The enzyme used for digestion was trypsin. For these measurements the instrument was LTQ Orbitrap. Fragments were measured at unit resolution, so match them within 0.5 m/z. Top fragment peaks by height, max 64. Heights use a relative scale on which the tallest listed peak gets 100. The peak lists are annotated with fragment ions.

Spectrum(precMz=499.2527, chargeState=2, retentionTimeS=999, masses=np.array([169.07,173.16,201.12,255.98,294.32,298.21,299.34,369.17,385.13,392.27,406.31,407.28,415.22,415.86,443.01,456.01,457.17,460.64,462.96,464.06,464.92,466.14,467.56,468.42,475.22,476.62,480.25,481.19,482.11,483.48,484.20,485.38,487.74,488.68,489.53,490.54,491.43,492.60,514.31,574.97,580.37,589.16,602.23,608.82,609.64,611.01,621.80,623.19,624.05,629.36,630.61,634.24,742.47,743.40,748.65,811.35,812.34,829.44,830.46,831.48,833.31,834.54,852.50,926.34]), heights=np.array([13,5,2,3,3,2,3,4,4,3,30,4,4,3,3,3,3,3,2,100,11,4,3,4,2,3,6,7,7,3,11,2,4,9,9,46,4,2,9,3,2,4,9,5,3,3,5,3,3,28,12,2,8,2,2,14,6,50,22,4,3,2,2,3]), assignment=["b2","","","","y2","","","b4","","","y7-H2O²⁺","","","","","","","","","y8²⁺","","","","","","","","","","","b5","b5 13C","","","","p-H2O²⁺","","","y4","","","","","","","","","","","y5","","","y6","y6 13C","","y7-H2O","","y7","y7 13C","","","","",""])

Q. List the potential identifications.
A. APSLDGYFK
How sure: firm

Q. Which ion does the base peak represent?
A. Assignment for m/z 464.06: y8²⁺, i.e. the last 8 residues (PSLDGYFK), charge 2+.

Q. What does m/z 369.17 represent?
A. The peak at m/z 369.17 comes from b4, that is, the first 4 residues (APSL), charge 1+.

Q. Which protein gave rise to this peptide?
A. Glutamate carboxypeptidase (LEL_04700, A0A168HJZ0, Akanthomyces lecanii), residues 2 to 10.